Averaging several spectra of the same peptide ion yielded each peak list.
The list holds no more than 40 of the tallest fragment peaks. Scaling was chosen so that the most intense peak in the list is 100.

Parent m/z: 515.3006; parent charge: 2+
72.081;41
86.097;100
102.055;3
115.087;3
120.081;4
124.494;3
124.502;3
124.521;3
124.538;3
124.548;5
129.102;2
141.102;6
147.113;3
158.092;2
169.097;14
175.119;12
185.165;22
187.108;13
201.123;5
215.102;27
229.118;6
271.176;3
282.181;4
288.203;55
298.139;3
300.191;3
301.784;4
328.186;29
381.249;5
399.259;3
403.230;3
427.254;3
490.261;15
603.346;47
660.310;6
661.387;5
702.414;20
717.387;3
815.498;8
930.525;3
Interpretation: VDLVISDLR
Confidence: 99%
Mods: none; Elemental formula: C45H80N12O15; Explained intensity: 79%; Protein's organism: Escherichia coli
Interpreted peaks: 175.119 [y1], 288.203 [y2], 403.230 [y3], 490.261 [y4], 603.346 [y5], 702.414 [y6], 815.498 [y7], 930.525 [y8], 215.102 [b2], 328.186 [b3], 427.254 [b4], 158.092 [y1-17], 271.176 [y2-17], 187.108 [a2], 300.191 [a3], 399.259 [a4], 201.123 [internal IS], 229.118 [internal DL], 72.081 [imm V], 86.097 [imm L/I]

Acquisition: Sample source (organism): Escherichia coli. Fragmentation type: HCD.